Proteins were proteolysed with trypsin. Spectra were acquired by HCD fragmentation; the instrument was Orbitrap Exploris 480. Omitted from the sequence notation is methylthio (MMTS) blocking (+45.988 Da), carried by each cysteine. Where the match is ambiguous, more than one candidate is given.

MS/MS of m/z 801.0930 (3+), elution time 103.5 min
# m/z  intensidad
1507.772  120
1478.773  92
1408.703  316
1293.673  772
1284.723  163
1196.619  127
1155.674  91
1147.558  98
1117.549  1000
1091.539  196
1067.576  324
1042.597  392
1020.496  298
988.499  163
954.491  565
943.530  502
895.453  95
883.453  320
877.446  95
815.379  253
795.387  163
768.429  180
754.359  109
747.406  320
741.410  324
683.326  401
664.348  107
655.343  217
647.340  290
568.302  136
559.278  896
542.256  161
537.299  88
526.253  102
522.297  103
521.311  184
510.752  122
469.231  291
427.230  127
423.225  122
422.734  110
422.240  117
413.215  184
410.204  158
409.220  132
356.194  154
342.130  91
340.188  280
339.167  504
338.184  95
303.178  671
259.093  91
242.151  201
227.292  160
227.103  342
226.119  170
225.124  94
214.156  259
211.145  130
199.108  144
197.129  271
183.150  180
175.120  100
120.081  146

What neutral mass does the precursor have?
In daltons, 2400.257, from (m/z − 1.00728) × 3.

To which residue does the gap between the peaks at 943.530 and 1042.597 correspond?
The peaks are 99.067 apart, matching valine (V) with residue mass 99.068.

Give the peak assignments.
- Imm-F, 120.081
- y1, 175.120
- b2, 197.129
- y2, 303.178
- LEP internal, 340.188
- b4, 422.240
- PVPE internal, 423.225
- y8++, 510.752
- b5, 521.311
- PEPVV internal, 522.297
- y9++, 559.278
- y5, 664.348
- b7, 747.406
- y6, 795.387
- y15-H2O++, 883.453
- b9, 943.530
- y8, 1020.496
- b10, 1042.597
- y9, 1117.549
- b11, 1155.674
- b12, 1284.723

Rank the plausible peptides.
* VPQPVPEPVVLEPPQMFVDQR	98%